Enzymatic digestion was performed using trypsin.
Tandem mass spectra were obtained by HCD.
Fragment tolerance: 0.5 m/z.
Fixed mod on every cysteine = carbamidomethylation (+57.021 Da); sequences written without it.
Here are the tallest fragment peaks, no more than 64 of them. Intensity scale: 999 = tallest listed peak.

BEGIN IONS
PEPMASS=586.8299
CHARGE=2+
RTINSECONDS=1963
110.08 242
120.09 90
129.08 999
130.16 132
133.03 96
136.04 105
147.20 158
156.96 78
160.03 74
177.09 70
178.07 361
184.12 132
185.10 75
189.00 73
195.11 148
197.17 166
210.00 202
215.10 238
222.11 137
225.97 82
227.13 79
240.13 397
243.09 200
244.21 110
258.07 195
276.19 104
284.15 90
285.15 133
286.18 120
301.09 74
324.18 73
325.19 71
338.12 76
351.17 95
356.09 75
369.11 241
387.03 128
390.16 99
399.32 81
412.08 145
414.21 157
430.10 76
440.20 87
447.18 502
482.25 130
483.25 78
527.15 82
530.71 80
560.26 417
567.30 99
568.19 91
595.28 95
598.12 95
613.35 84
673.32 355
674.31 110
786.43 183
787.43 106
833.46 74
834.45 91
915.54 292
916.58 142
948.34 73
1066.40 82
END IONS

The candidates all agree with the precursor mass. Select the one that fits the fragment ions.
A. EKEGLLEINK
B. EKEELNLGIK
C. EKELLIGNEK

Answer: C
Per candidate, the matched b and y ions number 5 for A, 6 for B and 11 for C.

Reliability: confident
Marked peaks: y1 at 147.20; y2 at 276.19; y3 at 390.16; y4 at 447.18; y5 at 560.26; y6 at 673.32; y7 at 786.43; y8 at 915.54; b2 at 258.07; b3 at 387.03; b5 at 613.35; y1-18 at 129.08; y4-17 at 430.10; b2-18 at 240.13; b3-18 at 369.11; b4-18 at 482.25; b5-18 at 595.28; y6 iso1 at 674.31; y7 iso1 at 787.43; y8 iso1 at 916.58